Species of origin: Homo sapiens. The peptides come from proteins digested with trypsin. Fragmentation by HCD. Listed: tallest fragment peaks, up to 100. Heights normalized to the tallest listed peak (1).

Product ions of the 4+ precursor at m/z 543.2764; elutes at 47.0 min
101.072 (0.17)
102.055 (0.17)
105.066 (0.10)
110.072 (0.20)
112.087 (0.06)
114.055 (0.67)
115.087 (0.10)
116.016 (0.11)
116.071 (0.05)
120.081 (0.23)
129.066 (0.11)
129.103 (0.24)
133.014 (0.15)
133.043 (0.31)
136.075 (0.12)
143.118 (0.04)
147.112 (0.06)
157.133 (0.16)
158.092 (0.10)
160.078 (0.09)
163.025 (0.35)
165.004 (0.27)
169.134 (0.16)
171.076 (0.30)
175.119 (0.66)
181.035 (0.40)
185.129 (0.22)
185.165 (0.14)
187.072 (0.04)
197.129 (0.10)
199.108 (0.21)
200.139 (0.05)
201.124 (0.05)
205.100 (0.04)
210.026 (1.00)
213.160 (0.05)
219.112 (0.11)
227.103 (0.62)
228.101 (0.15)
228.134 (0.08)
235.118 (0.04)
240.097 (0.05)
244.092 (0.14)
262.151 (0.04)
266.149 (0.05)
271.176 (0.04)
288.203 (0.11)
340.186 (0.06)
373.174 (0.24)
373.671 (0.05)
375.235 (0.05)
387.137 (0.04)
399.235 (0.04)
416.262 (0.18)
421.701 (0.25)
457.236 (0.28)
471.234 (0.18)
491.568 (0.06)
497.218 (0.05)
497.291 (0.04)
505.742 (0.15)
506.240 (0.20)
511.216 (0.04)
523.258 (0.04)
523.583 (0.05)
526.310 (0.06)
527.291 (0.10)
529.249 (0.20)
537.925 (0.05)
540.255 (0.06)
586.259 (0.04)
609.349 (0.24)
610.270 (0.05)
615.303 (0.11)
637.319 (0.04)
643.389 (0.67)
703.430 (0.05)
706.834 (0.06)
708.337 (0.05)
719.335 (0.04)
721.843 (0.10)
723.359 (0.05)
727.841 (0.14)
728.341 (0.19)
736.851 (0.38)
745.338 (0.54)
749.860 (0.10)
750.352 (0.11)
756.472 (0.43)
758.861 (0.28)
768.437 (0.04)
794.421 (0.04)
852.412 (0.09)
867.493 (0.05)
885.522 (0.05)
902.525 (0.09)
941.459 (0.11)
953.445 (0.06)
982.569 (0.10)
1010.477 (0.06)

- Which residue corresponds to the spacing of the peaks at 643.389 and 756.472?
  A residue mass of 113.084, that of leucine or isoleucine (L/I), matches the observed gap of 113.083.

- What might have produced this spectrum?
  VAHHGENPVSC[Carbamidomethyl]PELVQQLR
Estimated confidence: 0.99

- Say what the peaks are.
  643.389 -> y_5, 175.119 -> y_1, 745.338 -> b_7, 756.472 -> y_6, 133.043 -> imm. C(cam), 421.701 -> b_8++, 373.174 -> b_7++, 506.240 -> b_10-NH3++, 110.072 -> imm. H, 471.234 -> b_9++, 416.262 -> y_3, 102.055 -> imm. E, 101.072 -> imm. Q, 505.742 -> b_10-H2O++, 288.203 -> y_2, 941.459 -> b_9, 158.092 -> y_1-NH3, 527.291 -> y_4-NH3, 982.569 -> y_8, 340.186 -> int PEL, 526.310 -> y_4-H2O, 1010.477 -> b_10-H2O, 112.087 -> imm. R-NH3, 885.522 -> y_7, 271.176 -> y_2-NH3, 399.235 -> y_3-NH3, 387.137 -> int C[Carbamidomethyl]PE, 143.118 -> a_2

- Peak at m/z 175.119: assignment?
  At m/z 175.119 the ion is y_1, which denotes the last residue (R), charge 1+.

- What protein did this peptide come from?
  Mediator of RNA polymerase II transcription subunit 1 (MED1, Q15648), residues 125 to 143.